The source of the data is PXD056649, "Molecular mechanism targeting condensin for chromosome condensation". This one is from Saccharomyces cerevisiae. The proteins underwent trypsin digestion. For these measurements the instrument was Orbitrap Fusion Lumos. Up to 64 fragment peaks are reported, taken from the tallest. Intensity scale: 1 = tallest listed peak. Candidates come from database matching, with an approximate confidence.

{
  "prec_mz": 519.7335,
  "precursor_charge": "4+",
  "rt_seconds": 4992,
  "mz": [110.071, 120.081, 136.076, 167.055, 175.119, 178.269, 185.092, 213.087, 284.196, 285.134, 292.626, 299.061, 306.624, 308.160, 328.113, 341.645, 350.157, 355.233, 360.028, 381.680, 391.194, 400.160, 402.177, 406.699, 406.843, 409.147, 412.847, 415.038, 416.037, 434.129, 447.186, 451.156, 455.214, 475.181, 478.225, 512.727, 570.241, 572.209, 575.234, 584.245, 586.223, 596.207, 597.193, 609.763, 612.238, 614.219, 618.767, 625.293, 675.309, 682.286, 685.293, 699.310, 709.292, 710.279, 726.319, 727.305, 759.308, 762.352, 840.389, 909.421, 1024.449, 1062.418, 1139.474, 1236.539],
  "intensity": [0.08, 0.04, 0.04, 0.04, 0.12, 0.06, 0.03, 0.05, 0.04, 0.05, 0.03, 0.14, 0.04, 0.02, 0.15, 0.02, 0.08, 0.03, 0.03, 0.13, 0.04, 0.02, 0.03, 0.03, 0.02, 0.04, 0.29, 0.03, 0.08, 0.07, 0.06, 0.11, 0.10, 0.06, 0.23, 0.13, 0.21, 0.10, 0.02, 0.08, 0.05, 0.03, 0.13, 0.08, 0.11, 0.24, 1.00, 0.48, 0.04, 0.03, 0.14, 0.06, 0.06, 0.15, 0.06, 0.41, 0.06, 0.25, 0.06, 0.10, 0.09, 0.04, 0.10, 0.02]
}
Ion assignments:
175.119 y1 +R
391.194 y3 +TD
478.225 y4 +S
625.293 y5 +F
762.352 y6 +H
381.680 y6^2+
909.421 y7 +F
455.214 y7^2+
1024.449 y8 +D
512.727 y8^2+
1139.474 y9 +D
570.241 y9^2+
618.767 y10^2+ +P
412.847 y10^3+
675.309 y11^2+ +L
451.156 b4
614.219 b5 +Y
727.305 b6 +L
840.389 b7 +L
584.245 b10^2+ +PDD
726.319 b12^2+ +FH
609.763 y10-H2O^2+
434.129 b4-NH3
596.207 b5-H2O
597.193 b5-NH3
709.292 b6-H2O
710.279 b6-NH3
586.223 a5
699.310 a6
185.092 internal-PD-CO
213.087 internal-PD
285.134 internal-FH
328.113 internal-PDD
400.160 internal-DFH
402.177 internal-THY
475.181 internal-PDDF
612.238 internal-PDDFH
759.308 internal-PDDFHF
110.071 H immonium
120.081 F immonium
136.076 Y immonium
ID: N[Ammonia-loss]DTHYLLPDDFHFSTDR
Confidence: more likely than not, 70%
Next best: another sequence or form (less likely, 30%)